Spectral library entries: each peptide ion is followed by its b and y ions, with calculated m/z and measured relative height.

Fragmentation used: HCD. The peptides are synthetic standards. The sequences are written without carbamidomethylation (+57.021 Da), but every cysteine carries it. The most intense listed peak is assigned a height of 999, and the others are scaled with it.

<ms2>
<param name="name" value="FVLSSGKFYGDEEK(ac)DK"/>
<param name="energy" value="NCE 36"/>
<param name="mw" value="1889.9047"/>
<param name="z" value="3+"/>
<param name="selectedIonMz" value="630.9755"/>
<mz_array>147.1128 247.1441 262.1397 432.2453 561.2878 650.8064 679.3171 690.3304 722.8332 766.3492 805.3574 822.8912 862.3788 1025.4421 1172.5106 1300.6056 1444.6591</mz_array>
<intensity_array>290 719 270 430 220 160 110 330 140 390 160 260 859 999 879 40 50</intensity_array>
<assignment>"y1" "b2" "y2" "y3" "y4" "y10²⁺" "y11²⁺" "y5" "y12²⁺" "y13²⁺" "y6" "y14²⁺" "y7" "y8" "y9" "y10" "y12"</assignment>
</ms2>

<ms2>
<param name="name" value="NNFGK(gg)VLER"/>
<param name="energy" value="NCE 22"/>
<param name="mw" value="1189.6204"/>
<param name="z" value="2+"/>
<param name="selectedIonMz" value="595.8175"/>
<mz_array>175.1190 229.0931 304.1616 376.1616 417.2456 433.1830 481.7745 516.3140 538.7960 675.3209 758.4519 774.3893 815.4734 887.4734 962.5418 1016.5160</mz_array>
<intensity_array>170 460 180 340 260 30 130 320 480 110 100 160 999 100 450 90</intensity_array>
<assignment>"y1" "b2" "y2" "b3" "y3" "b4" "y7²⁺" "y4" "y8²⁺" "b5" "y5" "b6" "y6" "b7" "y7" "b8"</assignment>
</ms2>

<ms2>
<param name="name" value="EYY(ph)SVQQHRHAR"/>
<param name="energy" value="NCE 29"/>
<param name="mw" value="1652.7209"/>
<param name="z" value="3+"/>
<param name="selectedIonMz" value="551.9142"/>
<mz_array>175.1190 246.1561 270.1617 293.1132 338.6911 383.2150 402.7204 466.7497 516.2839 536.1429 559.7999 676.3750 681.3148 762.8464</mz_array>
<intensity_array>40 10 50 30 140 40 260 549 290 10 999 10 909 70</intensity_array>
<assignment>"y1" "y2" "y4²⁺" "b2" "y5²⁺" "y3" "y6²⁺" "y7²⁺" "y8²⁺" "b3" "y9²⁺" "y5" "y10²⁺" "y11²⁺"</assignment>
</ms2>

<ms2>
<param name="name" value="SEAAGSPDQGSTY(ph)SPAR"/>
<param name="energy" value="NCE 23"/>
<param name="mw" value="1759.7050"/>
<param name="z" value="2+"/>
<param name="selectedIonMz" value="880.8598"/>
<mz_array>175.1190 217.0819 288.1190 343.2088 359.1561 416.1776 430.2408 503.2096 523.7188 600.2624 629.7586 673.2705 701.7854 715.2893 737.3040 772.8225 774.3182 837.3438 843.3479 861.3502 900.3694 918.3717 987.4014 1046.4303 1088.4491 1161.4572 1258.5100 1331.4788 1345.5420 1402.5635 1418.5107 1473.6006 1586.6006</mz_array>
<intensity_array>40 60 210 130 140 70 190 390 10 10 440 270 270 50 420 490 100 20 90 90 40 260 30 40 10 50 999 40 100 210 30 20 10</intensity_array>
<assignment>"y1" "b2" "b3" "y3" "b4" "b5" "y4" "b6" "y9²⁺" "b7" "y11²⁺" "y5" "y13²⁺" "b8" "y14²⁺" "y15²⁺" "y6" "y16²⁺" "b9" "y7" "b10" "y8" "b11" "y9" "b12" "y10" "y11" "b13" "y12" "y13" "b14" "y14" "b16"</assignment>
</ms2>

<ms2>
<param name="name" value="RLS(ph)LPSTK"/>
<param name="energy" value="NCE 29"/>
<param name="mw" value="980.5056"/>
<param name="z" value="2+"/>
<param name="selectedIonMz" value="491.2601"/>
<mz_array>147.1128 248.1605 270.1924 335.1925 432.2453 437.1908 545.3293 550.2749 734.3597 835.4073</mz_array>
<intensity_array>999 440 200 110 549 50 210 170 140 100</intensity_array>
<assignment>"y1" "y2" "b2" "y3" "y4" "b3" "y5" "b4" "b6" "b7"</assignment>
</ms2>

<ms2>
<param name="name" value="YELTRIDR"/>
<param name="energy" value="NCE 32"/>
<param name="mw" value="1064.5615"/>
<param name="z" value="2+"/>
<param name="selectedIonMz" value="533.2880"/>
<mz_array>175.1190 290.1459 293.1132 387.2350 403.2299 406.1973 451.7563 507.2449 663.3461 891.4570</mz_array>
<intensity_array>999 60 539 669 120 50 90 30 70 859</intensity_array>
<assignment>"y1" "y2" "b2" "y6²⁺" "y3" "b3" "y7²⁺" "b4" "b5" "b7"</assignment>
</ms2>

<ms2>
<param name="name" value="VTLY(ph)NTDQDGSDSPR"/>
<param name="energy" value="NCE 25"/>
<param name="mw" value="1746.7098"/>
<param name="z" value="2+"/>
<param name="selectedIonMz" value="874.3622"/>
<mz_array>201.1234 272.1717 359.2037 474.2307 557.2371 618.2842 671.2800 717.7621 733.3111 772.3277 774.3041 824.8279 861.3697 887.3546 976.3967 1077.4443 1130.4402 1191.4873 1434.5170 1547.6010</mz_array>
<intensity_array>230 280 460 110 689 420 180 60 529 110 989 400 500 200 659 589 80 999 460 110</intensity_array>
<assignment>"b2" "y2" "y3" "y4" "b4" "y6" "b5" "y12²⁺" "y7" "b6" "y13²⁺" "y14²⁺" "y8" "b7" "y9" "y10" "b9" "y11" "y12" "y13"</assignment>
</ms2>

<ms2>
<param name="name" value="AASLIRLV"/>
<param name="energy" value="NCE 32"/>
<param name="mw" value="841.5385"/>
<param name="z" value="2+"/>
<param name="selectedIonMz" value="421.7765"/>
<mz_array>118.0863 143.0815 230.1135 231.1703 387.2714 500.3555 612.3828 613.4396 700.4716 725.4669 771.5087</mz_array>
<intensity_array>60 250 80 20 160 739 20 250 999 20 130</intensity_array>
<assignment>"y1" "b2" "b3" "y2" "y3" "y4" "b6" "y5" "y6" "b7" "y7"</assignment>
</ms2>

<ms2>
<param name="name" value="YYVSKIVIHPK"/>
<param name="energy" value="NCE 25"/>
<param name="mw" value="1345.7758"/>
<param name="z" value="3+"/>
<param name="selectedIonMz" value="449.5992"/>
<mz_array>147.1128 244.1656 297.1921 327.1339 353.7342 381.2245 417.7816 426.2024 461.2976 494.3085 510.8318 513.2344 552.3160 592.3635 593.3770 641.3293 706.4610 754.4134 834.5560 921.5880 966.5659</mz_array>
<intensity_array>20 200 20 200 30 60 80 20 240 130 999 20 20 699 280 20 170 30 30 50 10</intensity_array>
<assignment>"y1" "y2" "y5²⁺" "b2" "y6²⁺" "y3" "y7²⁺" "b3" "y8²⁺" "y4" "y9²⁺" "b4" "b9²⁺" "y10²⁺" "y5" "b5" "y6" "b6" "y7" "y8" "b8"</assignment>
</ms2>

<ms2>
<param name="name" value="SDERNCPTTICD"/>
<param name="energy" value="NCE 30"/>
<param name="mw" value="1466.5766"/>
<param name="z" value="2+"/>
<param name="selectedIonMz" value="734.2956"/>
<mz_array>134.0448 203.0663 294.0754 381.6454 407.1595 430.1718 480.6956 488.2100 508.2072 531.2195 587.7615 602.2529 706.3076 762.2835 960.3840 1061.4316 1174.5157</mz_array>
<intensity_array>20 20 999 20 100 20 30 30 40 50 30 40 80 220 100 220 390</intensity_array>
<assignment>"y1" "b2" "y2" "b6²⁺" "y3" "b7²⁺" "b8²⁺" "b4" "y4" "b9²⁺" "b10²⁺" "b5" "y6" "b6" "b8" "b9" "b10"</assignment>
</ms2>

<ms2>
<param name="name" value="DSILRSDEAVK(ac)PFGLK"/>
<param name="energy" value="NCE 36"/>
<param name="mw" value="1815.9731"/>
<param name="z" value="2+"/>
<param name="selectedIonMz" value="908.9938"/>
<mz_array>147.1128 260.1969 316.1503 317.2183 464.2867 561.3395 585.3355 672.3675 731.4450 787.3945 851.4803 916.4371 987.4742 1086.5426 1232.6521 1256.6481 1557.7908</mz_array>
<intensity_array>539 260 60 619 220 999 170 60 230 430 130 290 420 809 150 989 140</intensity_array>
<assignment>"y1" "y2" "b3" "y3" "y4" "y5" "b5" "b6" "y6" "b7" "y15²⁺" "b8" "b9" "b10" "y11" "b11" "b14"</assignment>
</ms2>

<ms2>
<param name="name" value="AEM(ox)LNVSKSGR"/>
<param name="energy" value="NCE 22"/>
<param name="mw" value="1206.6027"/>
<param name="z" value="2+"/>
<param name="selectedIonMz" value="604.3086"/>
<mz_array>201.0870 232.1404 319.1725 348.1224 447.2674 461.2065 504.2688 534.2994 568.7900 575.2494 633.3679 674.3178 747.4108 860.4948 1007.5302</mz_array>
<intensity_array>111 55 222 278 111 111 999 500 166 111 278 278 333 222 55</intensity_array>
<assignment>"b2" "y2" "y3" "b3" "y4" "b4" "y9²⁺" "y5" "y10²⁺" "b5" "y6" "b6" "y7" "y8" "y9"</assignment>
</ms2>

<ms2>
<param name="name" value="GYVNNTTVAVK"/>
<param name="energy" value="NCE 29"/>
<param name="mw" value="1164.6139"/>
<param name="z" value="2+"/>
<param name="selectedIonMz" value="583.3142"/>
<mz_array>147.1128 221.0921 246.1812 317.2183 320.1605 416.2867 423.7376 434.2034 473.2718 517.3344 548.2463 554.8035 618.3821 732.4250 846.4680 945.5364</mz_array>
<intensity_array>160 549 80 200 150 70 20 20 160 120 20 20 190 340 999 390</intensity_array>
<assignment>"y1" "b2" "y2" "y3" "b3" "y4" "y8²⁺" "b4" "y9²⁺" "y5" "b5" "y10²⁺" "y6" "y7" "y8" "y9"</assignment>
</ms2>

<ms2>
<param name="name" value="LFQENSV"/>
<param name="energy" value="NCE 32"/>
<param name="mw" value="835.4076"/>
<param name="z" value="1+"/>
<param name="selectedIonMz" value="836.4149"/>
<mz_array>118.0863 205.1183 261.1598 319.1612 389.2183 448.2038 518.2609 576.2624 632.3038 719.3359 723.3308</mz_array>
<intensity_array>10 210 779 150 999 80 450 130 80 120 40</intensity_array>
<assignment>"y1" "y2" "b2" "y3" "b3" "y4" "b4" "y5" "b5" "b6" "y6"</assignment>
</ms2>